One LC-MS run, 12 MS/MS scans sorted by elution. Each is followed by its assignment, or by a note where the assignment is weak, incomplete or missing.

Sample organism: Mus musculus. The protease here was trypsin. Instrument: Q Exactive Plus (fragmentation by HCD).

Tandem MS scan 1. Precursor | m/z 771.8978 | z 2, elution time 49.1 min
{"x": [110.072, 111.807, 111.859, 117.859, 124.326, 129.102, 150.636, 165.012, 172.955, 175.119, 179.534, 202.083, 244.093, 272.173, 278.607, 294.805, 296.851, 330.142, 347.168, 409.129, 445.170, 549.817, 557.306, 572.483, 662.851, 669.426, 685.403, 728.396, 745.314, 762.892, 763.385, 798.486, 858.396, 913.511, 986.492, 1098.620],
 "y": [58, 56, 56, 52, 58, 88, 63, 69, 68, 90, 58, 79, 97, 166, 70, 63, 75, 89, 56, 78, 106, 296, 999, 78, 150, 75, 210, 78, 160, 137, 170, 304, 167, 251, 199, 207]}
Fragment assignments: y1 +R at 175.119, y2 +P at 272.173, y5 +PST at 557.306, y6 +K at 685.403, y7 +L at 798.486, y8 +D at 913.511, y10 +GK at 1098.620, y10 2+ at 549.817, b2 +SN at 202.083, b3 +Q at 330.142, b4 +N(deam) at 445.170, b7 +GKD at 745.314, b8 +L at 858.396, b9 +K at 986.492, y12-NH3 2+ at 662.851, prec-H2O 2+ at 762.892, prec-NH3 2+ at 763.385, internal QN(deam) at 244.093
Suggested sequence: SNQN(deam)GKDLKPSTPR (very high, 99%)
Backbone bonds with an ion: 9 of 13; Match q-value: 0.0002; Protein's organism: Mus musculus; Observed mass: 1541.781 Da; Residues the ladder does not order: S1-N2, G5-K6, P10-T12

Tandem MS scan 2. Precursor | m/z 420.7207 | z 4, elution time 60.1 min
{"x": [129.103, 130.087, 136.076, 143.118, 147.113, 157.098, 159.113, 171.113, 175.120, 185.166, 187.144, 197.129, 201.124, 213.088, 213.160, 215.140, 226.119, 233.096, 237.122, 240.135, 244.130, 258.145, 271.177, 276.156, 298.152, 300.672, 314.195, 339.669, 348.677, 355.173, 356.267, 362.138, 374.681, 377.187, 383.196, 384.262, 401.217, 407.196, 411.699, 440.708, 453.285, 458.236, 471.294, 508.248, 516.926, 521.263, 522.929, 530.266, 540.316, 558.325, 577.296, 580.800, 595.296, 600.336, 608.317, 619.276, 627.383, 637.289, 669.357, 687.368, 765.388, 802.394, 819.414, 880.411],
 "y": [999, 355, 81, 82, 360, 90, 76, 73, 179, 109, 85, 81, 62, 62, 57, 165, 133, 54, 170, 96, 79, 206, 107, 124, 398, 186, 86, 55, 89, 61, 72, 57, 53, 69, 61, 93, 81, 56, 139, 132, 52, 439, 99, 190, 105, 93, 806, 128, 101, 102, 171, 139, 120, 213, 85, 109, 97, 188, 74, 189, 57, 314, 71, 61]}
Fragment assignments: y1 +K at 147.113, y2 +E at 276.156, y3 +M at 407.196, y4 +T at 508.248, y5 +E at 637.289, y6 +K at 765.388, y6 2+ at 383.196, y7 +D at 880.411, y7 2+ at 440.708, y14 3+ at 522.929, b2 +LG at 171.113, b4 +GK(me2) at 384.262, y1-H2O at 129.103, y1-NH3 at 130.087, y2-H2O at 258.145, y5-H2O at 619.276, y6-NH3 2+ at 374.681, a2 at 143.118, a4 at 356.267, internal GGK(me2) at 271.177, internal ETM at 362.138
Suggested sequence: LGGK(me2)LSSEDKETMEK (high, 85%)
Backbone bonds with an ion: 10 of 14; Protein's organism: Mus musculus; Observed mass: 1678.854 Da; Residues the ladder does not order: G3-K4, L5-E8

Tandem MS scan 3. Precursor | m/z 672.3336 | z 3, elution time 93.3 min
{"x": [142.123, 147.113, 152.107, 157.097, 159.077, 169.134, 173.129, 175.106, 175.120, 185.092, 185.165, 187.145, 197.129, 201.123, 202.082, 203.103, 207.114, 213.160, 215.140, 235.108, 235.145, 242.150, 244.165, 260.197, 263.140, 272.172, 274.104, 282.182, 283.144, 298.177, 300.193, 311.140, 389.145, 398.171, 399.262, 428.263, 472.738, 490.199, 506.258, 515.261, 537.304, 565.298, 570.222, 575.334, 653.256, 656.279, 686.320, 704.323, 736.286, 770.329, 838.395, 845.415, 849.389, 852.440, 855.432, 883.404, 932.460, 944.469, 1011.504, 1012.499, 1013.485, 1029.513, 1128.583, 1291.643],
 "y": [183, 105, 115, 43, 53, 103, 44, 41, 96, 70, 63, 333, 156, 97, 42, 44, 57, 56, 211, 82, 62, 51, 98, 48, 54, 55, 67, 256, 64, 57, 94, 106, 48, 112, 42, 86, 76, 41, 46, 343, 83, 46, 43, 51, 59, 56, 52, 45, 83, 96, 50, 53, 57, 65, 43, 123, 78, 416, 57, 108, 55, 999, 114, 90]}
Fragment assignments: y1 +K at 147.113, y2 +I at 260.197, y4 +YN at 537.304, y8 at 932.460, y9 +P at 1029.513, y9 2+ at 515.261, y10 +V at 1128.583, y11 +Y at 1291.643, b2 +LT at 215.140, y9-H2O at 1011.504, y9-H2O 2+ at 506.258, b2-H2O at 197.129, b3-H2O at 298.177, b7-H2O at 704.323, a2 at 187.145, internal PS-CO at 157.097, internal TG at 159.077, internal TT-CO at 175.106, internal PS at 185.092, internal TT at 203.103, internal SF-CO at 207.114, internal SF at 235.108, internal YV-CO at 235.145, internal YV at 263.140, internal TGD at 274.104, internal FY-CO at 283.144, internal FY at 311.140, internal SFY at 398.171, internal PSGNHY at 656.279, y9-H2O isotope at 1012.499
Suggested sequence: LTTGDSFYVPSGNHYNIK isolated at M+2 (very high, 99%)
Backbone bonds with an ion: 8 of 17; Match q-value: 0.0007; Protein's organism: Mus musculus; Observed mass: 2013.979 Da (M+2 peak); Residues the ladder does not order: L1-T2, T3-F7, S11-H14, Y15-N16

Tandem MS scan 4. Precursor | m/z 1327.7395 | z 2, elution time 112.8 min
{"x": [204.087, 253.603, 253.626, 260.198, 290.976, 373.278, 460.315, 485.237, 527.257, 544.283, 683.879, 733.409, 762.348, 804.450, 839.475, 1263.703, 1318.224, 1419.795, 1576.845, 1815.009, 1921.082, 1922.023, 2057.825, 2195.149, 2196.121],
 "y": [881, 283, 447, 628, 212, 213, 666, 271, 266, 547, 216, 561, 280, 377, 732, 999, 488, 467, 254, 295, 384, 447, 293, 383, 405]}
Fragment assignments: y2 +LK at 260.198, y3 +L at 373.278, y4 +S at 460.315, y7 +GSE at 733.409, y8 +A at 804.450, y15 at 1419.795, y19 at 1815.009, b5 at 485.237, b8 +VVR at 839.475, b20 at 1921.082, prec-H2O 2+ at 1318.224
Suggested sequence: EVANAVVRPLGQALGTSSVAGSESLLK isolated at M+1 (high, 90%)
Backbone bonds with an ion: 8 of 26; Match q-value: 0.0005; Protein's organism: Mus musculus; Observed mass: 2653.464 Da (M+1 peak); Residues the ladder does not order: E1-A5, V6-R8, P9-Q12, A13-V19, G21-E23, L26-K27

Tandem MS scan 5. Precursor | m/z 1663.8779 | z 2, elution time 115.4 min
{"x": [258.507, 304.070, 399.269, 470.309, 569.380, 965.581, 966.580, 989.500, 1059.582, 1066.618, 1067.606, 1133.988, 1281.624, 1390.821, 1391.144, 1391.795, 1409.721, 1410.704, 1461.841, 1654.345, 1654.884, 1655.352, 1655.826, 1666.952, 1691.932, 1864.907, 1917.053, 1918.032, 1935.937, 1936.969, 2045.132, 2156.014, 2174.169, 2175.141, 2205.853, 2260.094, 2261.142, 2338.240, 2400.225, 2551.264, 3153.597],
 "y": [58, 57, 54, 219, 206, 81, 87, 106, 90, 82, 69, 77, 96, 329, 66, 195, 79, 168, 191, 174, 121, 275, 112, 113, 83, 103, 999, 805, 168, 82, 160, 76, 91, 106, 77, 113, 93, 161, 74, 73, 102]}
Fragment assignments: y4 at 470.309, y5 +V at 569.380, y9 at 965.581, y10 +T at 1066.618, y13 +PQV at 1390.821, y14 +A at 1461.841, y16 +TE at 1691.932, y18 +PQ at 1917.053, y19 +K at 2045.132, y20 +E at 2174.169, b11 at 989.500, b13 +YE at 1281.624, b14 +K at 1409.721, b18 at 1864.907, b19 +A at 1935.937, b22 +PQV at 2260.094, b24-H2O at 2400.225, prec-H2O 2+ at 1654.345, prec-NH3 2+ at 1654.884, y9 isotope at 966.580
Suggested sequence: GVNIGGAGSYIYEKPQTEAPQVTGPIEVPVVR isolated at M+1 (high, 90%)
Backbone bonds with an ion: 11 of 31; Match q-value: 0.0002; Protein's organism: Mus musculus; Observed mass: 3325.741 Da (M+1 peak); Residues the ladder does not order: G1-I11, P15-Q16, T17-E18, P20-V22, G24-E27, P29-R32

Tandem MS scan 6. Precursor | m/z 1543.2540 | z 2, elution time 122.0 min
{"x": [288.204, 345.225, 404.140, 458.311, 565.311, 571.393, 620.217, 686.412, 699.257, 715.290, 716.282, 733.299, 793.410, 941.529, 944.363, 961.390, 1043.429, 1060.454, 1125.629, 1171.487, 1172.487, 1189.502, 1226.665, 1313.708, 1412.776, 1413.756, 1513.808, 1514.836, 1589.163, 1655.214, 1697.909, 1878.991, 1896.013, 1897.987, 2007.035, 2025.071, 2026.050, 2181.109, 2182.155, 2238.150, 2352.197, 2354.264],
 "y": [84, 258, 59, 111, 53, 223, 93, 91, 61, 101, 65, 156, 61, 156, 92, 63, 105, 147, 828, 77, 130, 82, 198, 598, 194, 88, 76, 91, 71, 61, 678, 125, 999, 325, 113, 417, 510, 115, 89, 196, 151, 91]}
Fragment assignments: y2 +LR at 288.204, y3 +G at 345.225, y4 +L at 458.311, y5 +L at 571.393, y6 +D at 686.412, y9 +PSA at 941.529, y11 +PS at 1125.629, y12 +T at 1226.665, y13 +S at 1313.708, y14 +V at 1412.776, y15 +T at 1513.808, y17 +PS at 1697.909, y19 +PT at 1896.013, y20 +E at 2025.071, y22 +GV at 2181.109, y23 +G at 2238.150, y24 +N at 2352.197, b6 at 620.217, b7 +I at 733.299, b10 +NGG at 961.390, b11 +V at 1060.454, b12 +E at 1189.502, y19-NH3 at 1878.991, y20-H2O at 2007.035, b7-H2O at 715.290, b7-NH3 at 716.282, b10-NH3 at 944.363, b11-NH3 at 1043.429, b12-H2O at 1171.487, b12-NH3 at 1172.487, internal SSND at 404.140
Suggested sequence: DTSSNDINGGVEPTPSTVSTPSPSADLLGLR isolated at M+1 (very high, 99%)
Backbone bonds with an ion: 19 of 30; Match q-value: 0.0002; Protein's organism: Mus musculus; Observed mass: 3084.493 Da (M+1 peak); Residues the ladder does not order: D1-D6, P13-T14, P15-S16, P21-S22, P23-A25, L30-R31

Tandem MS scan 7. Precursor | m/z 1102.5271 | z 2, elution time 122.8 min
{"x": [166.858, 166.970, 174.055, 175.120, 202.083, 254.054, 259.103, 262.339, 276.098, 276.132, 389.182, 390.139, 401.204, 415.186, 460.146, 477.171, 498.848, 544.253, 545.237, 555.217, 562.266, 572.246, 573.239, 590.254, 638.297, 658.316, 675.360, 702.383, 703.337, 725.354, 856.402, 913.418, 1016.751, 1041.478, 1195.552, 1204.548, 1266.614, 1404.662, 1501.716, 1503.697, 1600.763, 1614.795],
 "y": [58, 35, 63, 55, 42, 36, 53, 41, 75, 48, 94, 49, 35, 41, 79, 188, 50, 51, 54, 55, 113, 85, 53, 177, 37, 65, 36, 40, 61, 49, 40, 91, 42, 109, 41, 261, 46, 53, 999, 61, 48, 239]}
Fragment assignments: y1 +R at 175.120, y6 at 725.354, y7 +M at 856.402, y8 +G at 913.418, y9 +Q at 1041.478, y10 +Y at 1204.548, y12 +TV at 1404.662, y13 +P at 1501.716, y14 +L at 1614.795, b2 +SN at 202.083, b3 +G at 259.103, b4 +W(diox) at 477.171, b5 +I at 590.254, b6 +L at 703.337, b4-NH3 at 460.146, b5-H2O at 572.246, b5-NH3 at 573.239, a5 at 562.266, internal GW(diox) at 276.098, internal GW(diox)I at 389.182, internal NGW(diox) at 390.139
Suggested sequence: SNGW(diox)ILPTVYQGMYNATTR (high, 90%)
Backbone bonds with an ion: 12 of 18; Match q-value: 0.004; Protein's organism: Mus musculus; Observed mass: 2203.040 Da; Residues the ladder does not order: S1-N2, T8-V9, Y14-T18

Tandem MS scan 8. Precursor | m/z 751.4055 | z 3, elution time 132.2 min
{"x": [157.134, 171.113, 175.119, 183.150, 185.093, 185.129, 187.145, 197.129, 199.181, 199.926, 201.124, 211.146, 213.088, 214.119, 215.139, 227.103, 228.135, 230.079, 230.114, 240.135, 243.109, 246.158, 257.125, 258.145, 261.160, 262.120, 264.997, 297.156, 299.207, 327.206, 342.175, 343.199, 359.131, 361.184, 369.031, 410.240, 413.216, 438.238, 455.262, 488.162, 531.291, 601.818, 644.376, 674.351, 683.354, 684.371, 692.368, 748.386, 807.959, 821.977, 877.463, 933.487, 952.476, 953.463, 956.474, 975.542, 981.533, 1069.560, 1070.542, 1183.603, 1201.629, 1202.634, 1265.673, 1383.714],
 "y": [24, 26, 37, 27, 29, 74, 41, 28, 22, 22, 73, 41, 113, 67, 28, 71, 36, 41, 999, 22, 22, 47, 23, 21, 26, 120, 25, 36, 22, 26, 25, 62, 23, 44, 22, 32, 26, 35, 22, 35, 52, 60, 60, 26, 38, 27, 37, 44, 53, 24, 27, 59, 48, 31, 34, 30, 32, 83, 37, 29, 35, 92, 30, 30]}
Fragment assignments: y1 +R at 175.119, y5 2+ at 297.156, y6 2+ +Q at 361.184, y12 at 1383.714, y12 2+ at 692.368, b2 +QQ at 257.125, y12-H2O 2+ at 683.354
Suggested sequence: QQAVRPSTPHTITLQPSSFR isolated at M+1 (very low, 35%)
Observed mass: 2251.195 Da (M+1 peak)

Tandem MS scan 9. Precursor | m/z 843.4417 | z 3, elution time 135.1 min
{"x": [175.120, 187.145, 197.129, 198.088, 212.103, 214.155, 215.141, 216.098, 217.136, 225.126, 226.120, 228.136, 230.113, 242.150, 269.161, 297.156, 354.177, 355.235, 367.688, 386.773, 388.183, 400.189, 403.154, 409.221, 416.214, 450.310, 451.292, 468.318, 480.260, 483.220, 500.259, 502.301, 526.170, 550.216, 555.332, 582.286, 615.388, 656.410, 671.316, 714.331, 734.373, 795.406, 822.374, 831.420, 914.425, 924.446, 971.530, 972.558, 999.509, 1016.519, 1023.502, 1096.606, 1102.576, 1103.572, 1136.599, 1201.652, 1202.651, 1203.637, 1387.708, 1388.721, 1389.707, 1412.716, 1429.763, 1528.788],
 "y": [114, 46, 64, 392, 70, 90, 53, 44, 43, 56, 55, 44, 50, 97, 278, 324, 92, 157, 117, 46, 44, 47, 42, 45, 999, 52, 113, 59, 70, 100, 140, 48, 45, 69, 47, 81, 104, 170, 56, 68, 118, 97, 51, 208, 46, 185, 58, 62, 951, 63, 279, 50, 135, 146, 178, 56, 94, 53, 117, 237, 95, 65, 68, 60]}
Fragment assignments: y1 +R at 175.120, y6 at 734.373, y6 2+ at 367.688, y7 +P at 831.420, y7 2+ at 416.214, y9 +PA at 999.509, y9 2+ at 500.259, b2 +QL at 242.150, b3 +L at 355.235, b4 +L at 468.318, b5 +F at 615.388, b2-NH3 at 225.126, b4-H2O at 450.310, b4-NH3 at 451.292, b10-NH3 at 1096.606, b14-NH3 at 1412.716, a2 at 214.155, internal VP at 197.129, internal PN at 212.103
Suggested sequence: QLLLFPNSTVGDSGVPAPPSFPMR isolated at M+1 (high, 85%)
Backbone bonds with an ion: 8 of 23; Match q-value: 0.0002; Protein's organism: Mus musculus; Observed mass: 2527.303 Da (M+1 peak); Residues the ladder does not order: Q1-L2, P6-V15, P16-A17, P19-M23

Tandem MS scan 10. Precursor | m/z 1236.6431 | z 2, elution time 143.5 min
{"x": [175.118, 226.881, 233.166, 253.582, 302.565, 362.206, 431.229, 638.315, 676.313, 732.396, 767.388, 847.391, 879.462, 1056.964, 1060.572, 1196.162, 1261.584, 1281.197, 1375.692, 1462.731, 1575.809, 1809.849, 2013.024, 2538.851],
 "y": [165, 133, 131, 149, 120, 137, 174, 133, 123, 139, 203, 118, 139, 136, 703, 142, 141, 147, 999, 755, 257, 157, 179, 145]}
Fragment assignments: y7 at 767.388, y10 +PPV at 1060.572, y12 +PW(diox) at 1375.692, y13 +S at 1462.731, y14 +L at 1575.809, b3 +LFT at 362.206, b7-H2O at 732.396, b8-H2O at 879.462, a2 at 233.166
Suggested sequence: LFTVTTSFLSPW(diox)PPVVTDASFK (low, 40%)
Observed mass: 2471.272 Da

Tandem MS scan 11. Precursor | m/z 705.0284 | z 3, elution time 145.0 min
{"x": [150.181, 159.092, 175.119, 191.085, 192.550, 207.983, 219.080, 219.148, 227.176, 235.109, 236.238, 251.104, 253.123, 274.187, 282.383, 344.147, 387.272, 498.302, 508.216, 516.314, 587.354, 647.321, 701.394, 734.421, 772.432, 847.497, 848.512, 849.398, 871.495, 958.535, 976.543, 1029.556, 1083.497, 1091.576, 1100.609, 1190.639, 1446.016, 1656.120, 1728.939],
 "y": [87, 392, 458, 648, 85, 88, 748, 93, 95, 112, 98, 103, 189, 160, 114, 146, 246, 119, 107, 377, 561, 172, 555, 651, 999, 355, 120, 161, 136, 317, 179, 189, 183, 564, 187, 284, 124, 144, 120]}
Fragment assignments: y1 +R at 175.119, y2 +V at 274.187, y3 +L at 387.272, y4 +E at 516.314, y5 +A at 587.354, y6 +N at 701.394, y7 +A at 772.432, y8 +V at 871.495, y9 +S at 958.535, y11 +AA at 1100.609, b4 at 508.216, b7 +PLM at 849.398, b9 +YA at 1083.497, y4-H2O at 498.302, internal YA at 235.109, internal PLMYAA at 647.321, immonium W at 159.092
Suggested sequence: YGWTPLMYAASVANAELVR isolated at M+1 (very high, 99%)
Backbone bonds with an ion: 13 of 18; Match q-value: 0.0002; Protein's organism: Mus musculus; Observed mass: 2112.063 Da (M+1 peak); Residues the ladder does not order: Y1-T4, P5-M7

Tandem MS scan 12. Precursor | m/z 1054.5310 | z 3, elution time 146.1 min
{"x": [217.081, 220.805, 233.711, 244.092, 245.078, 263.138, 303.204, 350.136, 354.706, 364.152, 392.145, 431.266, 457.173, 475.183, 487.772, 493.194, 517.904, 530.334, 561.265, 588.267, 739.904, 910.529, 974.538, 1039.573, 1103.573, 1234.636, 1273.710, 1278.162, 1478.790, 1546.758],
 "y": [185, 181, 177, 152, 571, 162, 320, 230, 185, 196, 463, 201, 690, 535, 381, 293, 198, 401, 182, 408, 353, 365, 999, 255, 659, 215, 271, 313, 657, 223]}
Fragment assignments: y3 +GVK at 303.204, y4 +Q at 431.266, y5 +V at 530.334, y9 at 974.538, y9 2+ at 487.772, y10 +E at 1103.573, b2 +ED at 245.078, b3 +F at 392.145, b4 +T at 493.194, b4-H2O at 475.183, b5-H2O at 588.267, a2 at 217.081, a3 at 364.152, internal EN at 244.092, internal SDF at 350.136
Suggested sequence: EDFTLSDFINAVKENYGIEPTM(ox)VVQGVK isolated at M+2 (low, 40%); EDFTLSDFINAVKEN(deam)YGIEPTM(ox)VVQGVK isolated at M+1 (very low, 35%); EDFTLSDFIN(deam)AVKENYGIEPTM(ox)VVQGVK isolated at M+1 (very low, 15%)
The 1 Da shift has two readings: isotope or deamidation.
Protein's organism: Mus musculus; Observed mass: 3160.571 Da (M+2 peak)